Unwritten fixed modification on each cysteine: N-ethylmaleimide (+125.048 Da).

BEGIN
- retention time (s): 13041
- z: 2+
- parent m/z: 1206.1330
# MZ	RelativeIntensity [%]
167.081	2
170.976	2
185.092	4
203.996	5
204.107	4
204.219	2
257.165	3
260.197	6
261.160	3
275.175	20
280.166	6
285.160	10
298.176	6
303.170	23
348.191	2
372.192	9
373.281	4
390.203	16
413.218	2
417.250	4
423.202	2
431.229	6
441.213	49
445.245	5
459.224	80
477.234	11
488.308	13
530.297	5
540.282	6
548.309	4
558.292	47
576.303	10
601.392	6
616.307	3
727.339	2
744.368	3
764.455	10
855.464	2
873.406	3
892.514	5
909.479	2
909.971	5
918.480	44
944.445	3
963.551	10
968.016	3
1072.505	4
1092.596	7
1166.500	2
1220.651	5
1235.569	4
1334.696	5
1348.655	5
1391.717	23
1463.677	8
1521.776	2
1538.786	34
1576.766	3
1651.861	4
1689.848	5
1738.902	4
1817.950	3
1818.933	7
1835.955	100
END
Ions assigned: 260.197 y2 +IK, 373.281 y3 +L, 488.308 y4 +D, 601.392 y5 +I, 764.455 y6 +Y, 892.514 y7 +Q, 963.551 y8 +A, 1092.596 y9 +E, 1220.651 y10 +Q, 1334.696 y11 +N, 1391.717 y12 +G, 1538.786 y13 +F, 1651.861 y14 +I, 1738.902 y15 +S, 1835.955 y16 +P, 918.480 y16++, 968.016 y17++ +V, 303.170 b2 +[Acetyl]-IF, 390.203 b3 +S, 477.234 b4 +S, 576.303 b5 +V, 1817.950 y16-H2O, 1818.933 y16-NH3, 909.479 y16-H2O++, 909.971 y16-NH3++, 285.160 b2-H2O, 372.192 b3-H2O, 459.224 b4-H2O, 558.292 b5-H2O, 855.464 b8-H2O, 275.175 a2, 548.309 a5, 167.081 int(PS-H2O), 185.092 int(PS), 261.160 int(IF), 280.166 int(PSI-H2O), 298.176 int(PSI), 348.191 int(SIF), 445.245 int(PSIF), 616.307 int(PSIFGN)
Sequence: [Acetyl]-IFSSVPSIFGNQEAQYIDLIK
Reliability: probable, 90%
Other candidates: none
Calculated monoisotopic mass: 2410.2420 Da
Matched intensity: 81%
Cleavages seen: 18 of 20
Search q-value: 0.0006
Source protein: FI07923p (Karybeta3, Q9VN44)
Position in protein: 151-171
Taxon: Drosophila melanogaster
Precursor neutral mass: 2410.251 Da

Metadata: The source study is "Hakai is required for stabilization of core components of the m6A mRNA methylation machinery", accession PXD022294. Sampled organism(s): Drosophila melanogaster. Sample details: strain: S2R+; material: cells; genotype: control knockdown (lacZ dsRNA). The proteins were cleaved with trypsin. Fragmentation was carried out by HCD, with Q Exactive Plus as the instrument.